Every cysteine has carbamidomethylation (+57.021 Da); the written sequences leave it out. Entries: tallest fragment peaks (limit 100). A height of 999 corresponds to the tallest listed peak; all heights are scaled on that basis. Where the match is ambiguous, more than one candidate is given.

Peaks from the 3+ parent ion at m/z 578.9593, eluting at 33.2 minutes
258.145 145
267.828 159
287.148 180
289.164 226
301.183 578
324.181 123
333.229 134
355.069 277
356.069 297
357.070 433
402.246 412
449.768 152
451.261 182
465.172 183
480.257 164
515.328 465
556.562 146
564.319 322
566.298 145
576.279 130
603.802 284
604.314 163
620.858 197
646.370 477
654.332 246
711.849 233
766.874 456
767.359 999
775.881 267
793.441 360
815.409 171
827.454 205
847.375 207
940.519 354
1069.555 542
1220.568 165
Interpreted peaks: y2 = 289.164; y3 = 402.246; y4 = 515.328; y5 = 646.370; y6 = 793.441; y7 = 940.519; y8 = 1069.555; y9^2 = 603.802; y10^2 = 654.332; y11^2 = 711.849; y12^2 = 775.881; y12-H2O^2 = 766.874; y12-NH3^2 = 767.359
Proposed sequence: ALQDTHEFFMLLNR
Assignment confidence: high, 99%
Chemical formula: C78H119N21O22S | Share of listed intensity explained: 52% | Cleavages seen: 11 of 13 | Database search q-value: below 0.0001 | Precursor neutral mass: 1733.856 Da | Order taken from the database: A1-L2, N13-R14

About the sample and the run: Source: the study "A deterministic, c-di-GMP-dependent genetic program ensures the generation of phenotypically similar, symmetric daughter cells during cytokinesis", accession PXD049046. Organism: Myxococcus xanthus. Conditions of this sample: material: cells; treatment: biotin 100 µM and cephalexin 35 µg/ml; time: 4 h; medium: 1% CTT liquid medium; extract: streptavidin enrichment of biotinylated proteins, on-bead tryptic digest. The proteins underwent trypsin digestion. The peptide ions were fragmented by HCD; the mass spectrometer was Orbitrap Exploris 480.